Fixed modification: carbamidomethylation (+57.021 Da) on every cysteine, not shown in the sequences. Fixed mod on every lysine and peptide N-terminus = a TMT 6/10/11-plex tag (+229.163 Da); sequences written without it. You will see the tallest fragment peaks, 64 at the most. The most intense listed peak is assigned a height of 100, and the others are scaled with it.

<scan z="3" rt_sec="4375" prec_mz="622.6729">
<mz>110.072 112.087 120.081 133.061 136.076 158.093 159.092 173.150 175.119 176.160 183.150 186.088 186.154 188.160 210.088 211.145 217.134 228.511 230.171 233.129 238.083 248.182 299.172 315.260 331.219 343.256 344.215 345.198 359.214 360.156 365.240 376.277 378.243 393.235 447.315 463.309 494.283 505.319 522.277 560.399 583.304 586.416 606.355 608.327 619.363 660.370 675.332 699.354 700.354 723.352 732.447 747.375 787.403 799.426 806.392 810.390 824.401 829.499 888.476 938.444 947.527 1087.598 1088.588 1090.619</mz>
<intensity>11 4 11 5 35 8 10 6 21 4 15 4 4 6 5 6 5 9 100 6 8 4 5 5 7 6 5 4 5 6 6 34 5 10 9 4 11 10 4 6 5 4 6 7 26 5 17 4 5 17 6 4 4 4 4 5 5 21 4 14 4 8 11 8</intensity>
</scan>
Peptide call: TYNDTNVPINEK, 0.99
PTMs: only the fixed ones
Elemental formula: C76[13C]8H134N18[15N]2O27
Theoretical neutral mass: 1864.9936 Da
Error: +1.7 ppm
Explained intensity: 47%
Backbone bonds with an ion: 11 of 11
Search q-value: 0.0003
From protein: Glutamate--cysteine ligase (GSH1, P32477)
Taxon: Saccharomyces cerevisiae
Observed mass: 1864.997 Da
Stretches of unproven order: none
Fragment assignments:
m/z 230.171: cleaved tag
m/z 136.076: imm(Y)
m/z 376.277: y1
m/z 619.363: y3
m/z 829.499: y5
m/z 723.352: b4
m/z 938.444: b6
m/z 494.283: b2
m/z 505.319: y2
m/z 608.327: b3
m/z 331.219: b1
m/z 732.447: y4
m/z 824.401: b5
m/z 806.392: b5-H2O

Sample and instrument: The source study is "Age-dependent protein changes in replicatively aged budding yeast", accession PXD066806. Material from Saccharomyces cerevisiae was analysed. Protein cleavage by trypsin. Acquisition was done on Q Exactive.